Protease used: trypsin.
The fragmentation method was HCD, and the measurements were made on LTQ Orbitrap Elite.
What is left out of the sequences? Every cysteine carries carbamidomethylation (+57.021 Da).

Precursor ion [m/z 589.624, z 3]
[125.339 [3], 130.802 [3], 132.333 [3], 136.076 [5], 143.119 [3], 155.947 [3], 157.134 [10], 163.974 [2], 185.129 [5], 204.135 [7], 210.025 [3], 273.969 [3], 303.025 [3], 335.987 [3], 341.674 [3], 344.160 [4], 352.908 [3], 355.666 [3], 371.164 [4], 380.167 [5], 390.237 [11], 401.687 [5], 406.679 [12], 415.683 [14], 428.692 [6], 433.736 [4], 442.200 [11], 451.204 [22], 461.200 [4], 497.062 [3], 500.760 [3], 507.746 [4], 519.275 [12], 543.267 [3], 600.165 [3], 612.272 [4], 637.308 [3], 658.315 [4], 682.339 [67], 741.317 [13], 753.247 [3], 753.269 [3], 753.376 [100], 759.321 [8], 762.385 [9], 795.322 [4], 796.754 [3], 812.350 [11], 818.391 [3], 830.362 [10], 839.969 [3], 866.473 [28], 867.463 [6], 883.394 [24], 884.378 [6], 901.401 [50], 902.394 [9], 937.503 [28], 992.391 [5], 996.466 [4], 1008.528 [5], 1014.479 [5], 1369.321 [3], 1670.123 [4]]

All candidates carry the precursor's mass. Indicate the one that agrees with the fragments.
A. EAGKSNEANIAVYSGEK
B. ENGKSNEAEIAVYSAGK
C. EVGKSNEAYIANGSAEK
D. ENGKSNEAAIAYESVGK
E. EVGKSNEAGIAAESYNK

D, namely ENGKSNEAAIAYESVGK.

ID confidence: very high
Fragment annotation:
136.08	imm. Y
157.13	internal-AI-CO
185.13	internal-AI
204.14	y_2
341.67	y_6++
371.16	b_7-H2O++
380.17	b_7++
390.24	y_4
406.68	b_8-H2O++
415.68	b_8++
433.74	y_8++
442.20	b_9-H2O++
451.20	b_9++
507.75	b_10++
519.28	y_5
543.27	b_11++
612.27	b_6-H2O
682.34	y_6
741.32	b_7-H2O
753.38	y_7
759.32	b_7
762.39	y_15++
812.35	b_8-H2O
830.36	b_8
866.47	y_8
883.39	b_9-H2O
884.38	b_9-NH3
901.40	b_9
937.50	y_9
996.47	b_10-H2O
1008.53	y_10
1014.48	b_10